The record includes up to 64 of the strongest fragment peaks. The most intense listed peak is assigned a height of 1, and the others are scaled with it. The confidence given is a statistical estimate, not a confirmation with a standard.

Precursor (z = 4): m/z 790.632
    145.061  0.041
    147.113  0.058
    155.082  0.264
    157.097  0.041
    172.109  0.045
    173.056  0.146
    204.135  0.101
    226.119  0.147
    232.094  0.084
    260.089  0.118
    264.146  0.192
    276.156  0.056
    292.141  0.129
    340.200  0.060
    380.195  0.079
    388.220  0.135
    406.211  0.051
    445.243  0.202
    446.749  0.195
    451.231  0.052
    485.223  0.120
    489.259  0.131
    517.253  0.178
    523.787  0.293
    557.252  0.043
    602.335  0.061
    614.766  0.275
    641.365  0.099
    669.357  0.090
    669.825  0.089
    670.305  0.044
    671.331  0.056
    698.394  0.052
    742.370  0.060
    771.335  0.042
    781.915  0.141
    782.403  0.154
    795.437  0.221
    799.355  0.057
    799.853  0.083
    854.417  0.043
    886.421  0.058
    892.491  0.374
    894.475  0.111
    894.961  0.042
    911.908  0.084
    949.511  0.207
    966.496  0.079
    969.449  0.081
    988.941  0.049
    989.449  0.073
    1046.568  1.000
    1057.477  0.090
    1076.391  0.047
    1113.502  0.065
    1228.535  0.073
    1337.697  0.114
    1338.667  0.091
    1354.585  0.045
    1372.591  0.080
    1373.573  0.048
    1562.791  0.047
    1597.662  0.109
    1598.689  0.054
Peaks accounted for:
- y1 +K, 147.113
- y2 +G, 204.135
- y4 +PS, 388.220
- y5 +G, 445.243
- y7 +PV, 641.365
- y8 +G, 698.394
- y9 +P, 795.437
- y10 +P, 892.491
- y10^2+, 446.749
- y11 +G, 949.511
- y12 +P, 1046.568
- y12^2+, 523.787
- y15 +PGH, 1337.697
- y15^2+, 669.357
- y17^3+ +GA, 489.259
- y18 +P, 1562.791
- y18^2+, 781.915
- y21^2+ +PGA, 894.475
- y23^2+ +GS, 966.496
- y29^3+, 854.417
- b2 +DG, 173.056
- b3 +S, 260.089
- b9, 771.335
- b12 +RGE, 1113.502
- b12^2+, 557.252
- b13 +N(+0.98), 1228.535
- b13^2+, 614.766
- b15 +GS, 1372.591
- b18 +PGA, 1597.662
- b18^2+, 799.355
- b21^2+ +PGA, 911.908
- b23^2+ +PG, 988.941
- b24^2+ +H, 1057.477
- y6-NH3^2+, 264.146
- b15-H2O, 1354.585
- a2, 145.061
- a3, 232.094
- int PG, 155.082
- int VG, 157.097
- int PGA, 226.119
- int PGH, 292.141
- int PGGK, 340.200
- int PGAPG, 380.195
- int PGPPG, 406.211
- int PGAPGA, 451.231
- int PGAPGH, 517.253
- b18^2+ M+1, 799.853
- b23^2+ M+1, 989.449
Top hit: DGSPGGKGDRGEN(+0.98)GSPGAPGAPGHPGPPGPVGPSGK
Estimated confidence: near certain
PTMs: deamidation on N13
Explained intensity: 85%
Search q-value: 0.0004
Organism: Mus musculus
Measured neutral mass: 3158.499 Da
Order not fixed by the main ion series: D1-G2, P4-K7, G8-D9, R10-E12, G14-S15, P16-A18, G20-A21, P22-G23, P30-V31, P33-S34

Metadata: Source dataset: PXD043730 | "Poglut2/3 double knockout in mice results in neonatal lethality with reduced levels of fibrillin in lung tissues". The sample derives from Mus musculus. Proteolysis: trypsin. MS2 spectra: HCD, acquired on Q Exactive.